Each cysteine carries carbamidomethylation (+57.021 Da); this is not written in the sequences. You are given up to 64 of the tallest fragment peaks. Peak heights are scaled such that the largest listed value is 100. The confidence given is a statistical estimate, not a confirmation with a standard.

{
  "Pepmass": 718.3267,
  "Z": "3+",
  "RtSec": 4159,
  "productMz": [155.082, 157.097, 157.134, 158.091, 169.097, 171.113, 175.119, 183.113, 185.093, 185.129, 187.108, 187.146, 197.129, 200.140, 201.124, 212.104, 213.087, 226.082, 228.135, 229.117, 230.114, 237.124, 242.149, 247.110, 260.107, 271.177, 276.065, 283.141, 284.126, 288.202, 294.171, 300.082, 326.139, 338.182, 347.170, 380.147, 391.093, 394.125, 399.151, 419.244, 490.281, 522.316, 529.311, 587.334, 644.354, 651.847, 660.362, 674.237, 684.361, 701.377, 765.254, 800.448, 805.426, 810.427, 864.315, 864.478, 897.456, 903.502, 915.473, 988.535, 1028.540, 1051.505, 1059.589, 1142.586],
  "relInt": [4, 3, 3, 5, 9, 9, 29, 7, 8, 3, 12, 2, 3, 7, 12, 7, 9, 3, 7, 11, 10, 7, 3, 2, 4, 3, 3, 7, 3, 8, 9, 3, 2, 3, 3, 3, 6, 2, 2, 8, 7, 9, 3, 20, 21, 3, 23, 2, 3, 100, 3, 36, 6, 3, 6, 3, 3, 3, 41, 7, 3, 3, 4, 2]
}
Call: GASYEDCVENIDVGGPAMIR
Est. probability: 99%
Mods: only the fixed ones; Precursor mass error: +0.8 ppm; Bond coverage: 10 of 19; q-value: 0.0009; Precursor neutral mass: 2151.958 Da; Residues whose order the peaks leave open: G1-E9, N10-I11
Fragment annotation: 155.082: internal-GP, 157.097: internal-VG, 158.091: y1-NH3, 169.097: internal-PA, 175.119: y1, 200.140: internal-NI-CO, 201.124: internal-VE-CO, 212.104: internal-GGP, 228.135: internal-NI, 229.117: internal-VE, 260.107: internal-CV, 271.177: y2-NH3, 276.065: internal-DC, 283.141: internal-GGPA, 288.202: y2, 294.171: y5^2, 380.147: internal-SYE, 419.244: y3, 490.281: y4, 587.334: y5, 644.354: y6, 701.377: y7, 765.254: b7-H2O, 800.448: y8, 864.315: b8-H2O, 897.456: y9-H2O, 915.473: y9, 1142.586: y11

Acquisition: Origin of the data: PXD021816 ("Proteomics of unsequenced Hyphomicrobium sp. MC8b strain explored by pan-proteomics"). The material is from Hyphomicrobium sp. MC8b. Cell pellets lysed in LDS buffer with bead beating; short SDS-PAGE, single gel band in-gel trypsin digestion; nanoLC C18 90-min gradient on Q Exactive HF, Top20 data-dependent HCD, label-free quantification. Experimental condition: strain: MC8b; material: cells; medium: mineral minimal medium; time: exponential phase; genome: PRJEB40967. The proteins had been digested by trypsin. Recorded on Q Exactive HF.